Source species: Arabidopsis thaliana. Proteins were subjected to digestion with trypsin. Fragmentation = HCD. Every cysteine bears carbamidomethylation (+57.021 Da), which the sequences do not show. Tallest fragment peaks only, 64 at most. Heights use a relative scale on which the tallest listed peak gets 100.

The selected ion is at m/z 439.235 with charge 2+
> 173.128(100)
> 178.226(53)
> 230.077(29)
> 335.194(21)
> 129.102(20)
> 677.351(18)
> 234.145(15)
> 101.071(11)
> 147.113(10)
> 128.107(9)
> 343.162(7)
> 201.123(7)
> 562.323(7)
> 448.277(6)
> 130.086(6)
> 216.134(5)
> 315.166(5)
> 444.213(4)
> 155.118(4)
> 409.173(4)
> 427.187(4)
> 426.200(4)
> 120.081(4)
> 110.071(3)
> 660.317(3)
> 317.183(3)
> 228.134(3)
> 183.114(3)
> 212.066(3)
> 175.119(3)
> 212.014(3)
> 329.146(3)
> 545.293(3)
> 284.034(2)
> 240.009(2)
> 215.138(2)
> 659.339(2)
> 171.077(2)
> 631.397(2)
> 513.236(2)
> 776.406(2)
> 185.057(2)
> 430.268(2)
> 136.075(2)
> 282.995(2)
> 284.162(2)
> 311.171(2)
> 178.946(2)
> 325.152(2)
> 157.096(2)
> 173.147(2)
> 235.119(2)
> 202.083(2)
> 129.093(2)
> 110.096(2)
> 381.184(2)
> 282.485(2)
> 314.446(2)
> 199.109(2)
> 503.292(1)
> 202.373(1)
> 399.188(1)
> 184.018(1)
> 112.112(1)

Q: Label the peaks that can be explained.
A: y1 = 147.113 | y2 = 234.145 | y3 = 335.194 | y4 = 448.277 | y5 = 562.323 | y6 = 677.351 | y7 = 776.406 | b2 = 201.123 | y1-18 = 129.102 | y1-17 = 130.086 | y2-18 = 216.134 | y3-18 = 317.183 | y4-18 = 430.268 | y5-17 = 545.293 | y6-18 = 659.339 | y6-17 = 660.317 | b2-18 = 183.114 | a2 = 173.128 | internal-DN-28 = 202.083 | internal-LT = 215.138 | internal-NL = 228.134 | internal-DN = 230.077 | internal-VDN = 329.146 | internal-DNL = 343.162 | internal-DNLT = 444.213

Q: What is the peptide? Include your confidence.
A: TVDNLTSK
Estimated confidence: 0.99
Alternatives: n/a

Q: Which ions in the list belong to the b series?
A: b2.